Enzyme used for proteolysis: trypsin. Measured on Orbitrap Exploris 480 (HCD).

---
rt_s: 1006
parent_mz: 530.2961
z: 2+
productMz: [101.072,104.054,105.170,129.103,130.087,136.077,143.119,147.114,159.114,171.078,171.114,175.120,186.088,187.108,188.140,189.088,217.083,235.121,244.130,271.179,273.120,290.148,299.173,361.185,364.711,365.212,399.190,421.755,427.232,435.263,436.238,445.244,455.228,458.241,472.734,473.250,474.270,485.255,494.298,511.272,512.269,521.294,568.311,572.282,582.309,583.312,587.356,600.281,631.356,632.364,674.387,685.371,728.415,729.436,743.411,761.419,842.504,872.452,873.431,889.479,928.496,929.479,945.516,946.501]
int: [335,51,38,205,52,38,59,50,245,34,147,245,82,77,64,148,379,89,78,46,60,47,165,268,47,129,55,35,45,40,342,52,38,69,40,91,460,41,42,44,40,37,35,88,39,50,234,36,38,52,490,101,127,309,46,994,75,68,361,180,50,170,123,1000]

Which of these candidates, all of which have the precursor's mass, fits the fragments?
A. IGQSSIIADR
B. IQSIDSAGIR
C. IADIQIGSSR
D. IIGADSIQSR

A

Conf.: secure, 99%
Labelled peaks: 175.120 (y1); 290.148 (y2); 361.185 (y3); 474.270 (y4); 587.356 (y5); 674.387 (y6); 761.419 (y7); 889.479 (y8); 445.244 (y8++); 946.501 (y9); 171.114 (b2); 299.173 (b3); 273.120 (y2-NH3); 743.411 (y7-H2O); 872.452 (y8-NH3); 436.238 (y8-H2O++); 928.496 (y9-H2O); 929.479 (y9-NH3); 455.228 (b5-H2O); 568.311 (b6-H2O); 143.119 (a2); 271.179 (a3); 521.294 (precursor-H2O++); 186.088 (internal-GQ); 101.072 (Imm-Q)